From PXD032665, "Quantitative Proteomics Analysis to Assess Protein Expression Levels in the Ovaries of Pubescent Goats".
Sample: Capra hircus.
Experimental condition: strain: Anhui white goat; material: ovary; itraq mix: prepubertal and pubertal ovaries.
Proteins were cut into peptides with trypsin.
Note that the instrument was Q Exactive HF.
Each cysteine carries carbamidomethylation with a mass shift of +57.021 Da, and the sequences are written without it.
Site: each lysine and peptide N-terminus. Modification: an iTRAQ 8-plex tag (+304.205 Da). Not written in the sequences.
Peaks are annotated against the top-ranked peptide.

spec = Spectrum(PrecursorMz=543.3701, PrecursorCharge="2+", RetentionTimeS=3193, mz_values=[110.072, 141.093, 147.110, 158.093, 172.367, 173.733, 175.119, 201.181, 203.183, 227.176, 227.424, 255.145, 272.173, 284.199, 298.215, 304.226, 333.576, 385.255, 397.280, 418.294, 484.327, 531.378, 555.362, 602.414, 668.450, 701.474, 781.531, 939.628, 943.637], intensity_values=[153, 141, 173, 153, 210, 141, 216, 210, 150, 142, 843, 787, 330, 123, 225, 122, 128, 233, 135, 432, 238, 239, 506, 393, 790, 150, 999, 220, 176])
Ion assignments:
ion	m/z
y(6)	668.450
y(2)-NH3	255.145
y(5)	555.362
b(1)	418.294
b(3)	602.414
y(2)	272.173
b(2)	531.378
y(4)	484.327
y(3)	385.255
y(1)	175.119
y(1)-NH3	158.093
b(4)	701.474
internal-LAVL	397.280
internal-LAV	284.199
Hits: {"ILAVLPR": "50%", "IIAVLPR": "50%"}